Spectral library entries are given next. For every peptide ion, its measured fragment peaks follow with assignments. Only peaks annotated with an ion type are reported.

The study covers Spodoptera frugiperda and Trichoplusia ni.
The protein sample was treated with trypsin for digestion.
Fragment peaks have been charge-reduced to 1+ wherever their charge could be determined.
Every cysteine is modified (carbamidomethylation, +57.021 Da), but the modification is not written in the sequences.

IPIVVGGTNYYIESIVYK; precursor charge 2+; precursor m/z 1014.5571
productMz=129.102, intensity=0.18, ann=y1-H2O;
productMz=130.087, intensity=0.11, ann=y1-NH3;
productMz=136.076, intensity=0.37, ann=immonium Y;
productMz=147.113, intensity=0.19, ann=y1;
productMz=183.149, intensity=0.52, ann=a2;
productMz=185.165, intensity=0.03, ann=int(IV-CO);
productMz=199.144, intensity=0.03, ann=int(VV);
productMz=201.124, intensity=0.09, ann=int(SI);
productMz=211.144, intensity=1.00, ann=b2;
productMz=213.160, intensity=0.07, ann=int(IV);
productMz=217.082, intensity=0.04, ann=int(ES);
productMz=310.176, intensity=0.22, ann=y2;
productMz=310.213, intensity=0.66, ann=int(PIV);
productMz=324.228, intensity=0.40, ann=b3;
productMz=395.301, intensity=0.17, ann=a4;
productMz=409.241, intensity=0.07, ann=y3;
productMz=409.283, intensity=0.11, ann=int(PIVV);
productMz=423.297, intensity=0.32, ann=b4;
productMz=609.359, intensity=0.09, ann=y5;
productMz=738.402, intensity=0.09, ann=y6;
productMz=1177.624, intensity=0.07, ann=b11;
productMz=1605.815, intensity=0.20, ann=y14;
productMz=1704.879, intensity=0.06, ann=y15
Posterior probability: 99%

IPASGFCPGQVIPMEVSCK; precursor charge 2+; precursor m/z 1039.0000
productMz=120.081, intensity=0.10, ann=immonium F;
productMz=129.102, intensity=0.14, ann=y1-H2O;
productMz=130.086, intensity=0.06, ann=y1-NH3;
productMz=133.043, intensity=0.08, ann=immonium C(cam);
productMz=147.113, intensity=0.14, ann=y1;
productMz=169.097, intensity=0.11, ann=int(PA);
productMz=183.149, intensity=0.13, ann=a2;
productMz=200.139, intensity=0.07, ann=int(QV-CO);
productMz=211.144, intensity=0.16, ann=b2;
productMz=228.134, intensity=0.06, ann=int(QV);
productMz=256.129, intensity=0.11, ann=int(PAS);
productMz=282.180, intensity=0.06, ann=b3;
productMz=283.140, intensity=0.10, ann=int(PGQ);
productMz=307.143, intensity=0.16, ann=y2;
productMz=313.150, intensity=0.10, ann=int(PASG);
productMz=358.141, intensity=0.17, ann=int(PME);
productMz=382.209, intensity=0.10, ann=int(PGQV);
productMz=394.175, intensity=0.30, ann=y3;
productMz=457.211, intensity=0.08, ann=int(PMEV);
productMz=460.218, intensity=0.12, ann=int(PASGF);
productMz=493.244, intensity=0.15, ann=y4;
productMz=495.294, intensity=0.08, ann=int(PGQVI);
productMz=620.247, intensity=0.14, ann=int(PASGFC);
productMz=622.285, intensity=0.09, ann=y5;
productMz=705.341, intensity=0.05, ann=a7;
productMz=733.334, intensity=0.09, ann=b7;
productMz=832.364, intensity=0.08, ann=y7-H2O;
productMz=850.377, intensity=1.00, ann=y7;
productMz=963.461, intensity=0.15, ann=y8;
productMz=1015.470, intensity=0.07, ann=b10;
productMz=1114.536, intensity=0.16, ann=b11;
productMz=1344.665, intensity=0.29, ann=y12
Posterior probability: 99%

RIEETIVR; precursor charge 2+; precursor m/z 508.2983
productMz=112.087, intensity=0.04, ann=immonium R-NH3;
productMz=157.108, intensity=0.05, ann=y1-H2O;
productMz=158.092, intensity=0.07, ann=y1-NH3;
productMz=175.119, intensity=0.36, ann=y1;
productMz=253.164, intensity=0.01, ann=b2-NH3;
productMz=257.161, intensity=0.06, ann=y2-NH3;
productMz=274.187, intensity=0.01, ann=y2;
productMz=399.234, intensity=0.03, ann=b3;
productMz=488.318, intensity=0.05, ann=y4;
productMz=499.297, intensity=0.01, ann=parent-H2O++;
productMz=528.277, intensity=0.04, ann=b4;
productMz=611.313, intensity=0.03, ann=b5-H2O;
productMz=612.297, intensity=0.04, ann=b5-NH3;
productMz=617.360, intensity=0.04, ann=y5;
productMz=629.324, intensity=0.10, ann=b5;
productMz=714.413, intensity=0.07, ann=a6;
productMz=725.382, intensity=0.04, ann=b6-NH3;
productMz=728.399, intensity=0.01, ann=y6-H2O;
productMz=742.408, intensity=0.12, ann=b6;
productMz=746.403, intensity=0.08, ann=y6;
productMz=813.481, intensity=0.08, ann=a7;
productMz=824.453, intensity=0.02, ann=b7-NH3;
productMz=841.474, intensity=0.06, ann=b7;
productMz=859.487, intensity=0.10, ann=y7;
productMz=1015.589, intensity=1.00, ann=parent
Posterior probability: 99%